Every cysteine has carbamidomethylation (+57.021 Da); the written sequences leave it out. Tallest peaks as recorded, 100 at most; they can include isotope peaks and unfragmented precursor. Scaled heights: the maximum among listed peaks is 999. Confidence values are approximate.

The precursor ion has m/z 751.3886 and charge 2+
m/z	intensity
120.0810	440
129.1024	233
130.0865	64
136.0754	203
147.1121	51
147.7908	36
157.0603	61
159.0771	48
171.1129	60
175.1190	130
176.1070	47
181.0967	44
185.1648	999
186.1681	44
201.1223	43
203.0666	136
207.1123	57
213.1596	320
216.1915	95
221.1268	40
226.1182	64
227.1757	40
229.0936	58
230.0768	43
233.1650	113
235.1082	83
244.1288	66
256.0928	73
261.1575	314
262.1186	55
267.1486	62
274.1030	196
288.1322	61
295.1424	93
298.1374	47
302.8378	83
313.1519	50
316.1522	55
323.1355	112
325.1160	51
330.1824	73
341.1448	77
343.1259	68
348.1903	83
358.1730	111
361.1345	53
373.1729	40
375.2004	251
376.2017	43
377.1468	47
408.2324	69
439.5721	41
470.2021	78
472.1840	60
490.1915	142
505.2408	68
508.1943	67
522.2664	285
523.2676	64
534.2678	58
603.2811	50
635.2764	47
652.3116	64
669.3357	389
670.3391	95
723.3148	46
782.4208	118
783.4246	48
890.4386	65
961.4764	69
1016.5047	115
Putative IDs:
- VLSDASFIFFNNK [0.99]
Formula: C71H104N16O20; Calculated mass: 1500.7613 Da; Share of listed intensity explained: 70%; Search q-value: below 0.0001; Measured neutral mass: 1500.763 Da
Fragment ions: y1+ 147.1121, y2+ 261.1575, y3+ 375.2004, y4+ 522.2664, y5+ 669.3357, y6+ 782.4208, y8+ 1016.5047, b2+ 213.1596, y1-H2O+ 129.1024, y1-NH3+ 130.0865, y2-NH3+ 244.1288, y3-NH3+ 358.1730, y4-NH3+ 505.2408, y5-NH3+ 652.3116, a2+ 185.1648, int. AS 159.0771, int. LS 201.1223, int. SD 203.0666, int. SF-CO 207.1123, int. NN 229.0936, int. SF 235.1082, int. SDA-H2O 256.0928, int. FN 262.1186, int. FF-CO 267.1486, int. SDA 274.1030, int. FF 295.1424, int. LSD-H2O 298.1374, int. LSD 316.1522, int. SFI-H2O 330.1824, int. SFI 348.1903, int. SDAS 361.1345, imm(F) 120.0810, a2+ isotope 186.1681, y3+ isotope 376.2017, y4+ isotope 523.2676, y5+ isotope 670.3391, y6+ isotope 783.4246

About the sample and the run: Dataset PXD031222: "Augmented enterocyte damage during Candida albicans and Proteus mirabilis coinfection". The study covers Candida albicans and Proteus mirabilis HI4320. Recorded for this sample: strain: HI4320; medium: KBM cell culture medium; treatment: none (unconditioned medium); time: 5 h. Peptides were produced with trypsin as the protease. The data come from Q Exactive HF.